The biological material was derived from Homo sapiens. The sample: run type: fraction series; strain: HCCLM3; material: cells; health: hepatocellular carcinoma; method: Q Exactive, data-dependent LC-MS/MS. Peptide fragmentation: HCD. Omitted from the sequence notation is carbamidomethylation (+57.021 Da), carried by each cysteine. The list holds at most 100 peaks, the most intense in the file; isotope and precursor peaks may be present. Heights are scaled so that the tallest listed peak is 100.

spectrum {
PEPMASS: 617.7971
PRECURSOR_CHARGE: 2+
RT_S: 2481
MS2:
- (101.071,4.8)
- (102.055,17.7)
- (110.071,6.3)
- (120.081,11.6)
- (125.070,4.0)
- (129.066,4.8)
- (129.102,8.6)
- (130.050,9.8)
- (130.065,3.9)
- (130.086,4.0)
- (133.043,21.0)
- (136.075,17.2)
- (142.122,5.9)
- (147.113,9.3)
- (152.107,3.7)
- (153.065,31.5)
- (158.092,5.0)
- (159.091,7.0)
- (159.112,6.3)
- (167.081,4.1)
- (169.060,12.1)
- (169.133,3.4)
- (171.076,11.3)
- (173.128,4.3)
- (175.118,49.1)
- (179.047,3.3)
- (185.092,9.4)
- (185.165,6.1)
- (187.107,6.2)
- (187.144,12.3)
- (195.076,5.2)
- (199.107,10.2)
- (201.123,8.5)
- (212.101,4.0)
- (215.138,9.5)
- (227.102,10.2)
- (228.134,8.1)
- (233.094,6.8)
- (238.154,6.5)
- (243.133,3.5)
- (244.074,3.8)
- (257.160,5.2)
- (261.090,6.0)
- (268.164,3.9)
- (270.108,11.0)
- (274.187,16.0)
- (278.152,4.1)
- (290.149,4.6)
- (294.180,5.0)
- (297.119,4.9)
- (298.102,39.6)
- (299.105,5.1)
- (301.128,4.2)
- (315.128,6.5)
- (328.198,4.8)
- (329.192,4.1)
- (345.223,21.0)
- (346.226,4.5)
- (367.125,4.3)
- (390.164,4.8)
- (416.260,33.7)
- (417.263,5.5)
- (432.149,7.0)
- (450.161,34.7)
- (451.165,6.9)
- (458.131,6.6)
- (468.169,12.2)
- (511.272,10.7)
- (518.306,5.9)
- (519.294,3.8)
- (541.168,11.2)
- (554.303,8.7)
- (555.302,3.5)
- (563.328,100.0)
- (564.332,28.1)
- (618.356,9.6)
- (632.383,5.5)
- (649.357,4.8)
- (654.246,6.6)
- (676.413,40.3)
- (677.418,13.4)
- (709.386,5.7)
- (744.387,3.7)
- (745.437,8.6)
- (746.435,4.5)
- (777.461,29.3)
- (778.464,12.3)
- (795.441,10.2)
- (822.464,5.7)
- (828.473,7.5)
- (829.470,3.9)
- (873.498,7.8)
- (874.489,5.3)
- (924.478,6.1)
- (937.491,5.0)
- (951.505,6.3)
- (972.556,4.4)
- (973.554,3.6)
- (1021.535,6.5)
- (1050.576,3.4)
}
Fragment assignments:
  175.118 y1 +R
  274.187 y2 +V
  345.223 y3 +A
  416.260 y4 +A
  563.328 y5 +F
  676.413 y6 +I
  777.461 y7 +T
  937.491 y8 +C
  169.060 b2 +[Gln->pyro-Glu]-QG
  298.102 b3 +E
  458.131 b4 +C
  158.092 y1-NH3
  257.160 y2-NH3
  328.198 y3-NH3
  541.168 b5-H2O
  270.108 a3
  187.144 int. TI-CO
  215.138 int. TI
  290.149 int. FAA
  101.071 imm. Q
  102.055 imm. E
  120.081 imm. F
  133.043 imm. C(cam)
  299.105 b3 M+1
  346.226 y3 M+1
  417.263 y4 M+1
  564.332 y5 M+1
  677.418 y6 M+1
  778.464 y7 M+1
Shortlist:
  [Gln->pyro-Glu]-QGECTIFAAVR: very strong
Share of listed intensity explained: 52%
Protein: Mediator of RNA polymerase II transcription subunit 14 (MED14, O60244)
Precursor neutral mass: 1233.580 Da
Residues whose order the peaks leave open: Q1-G2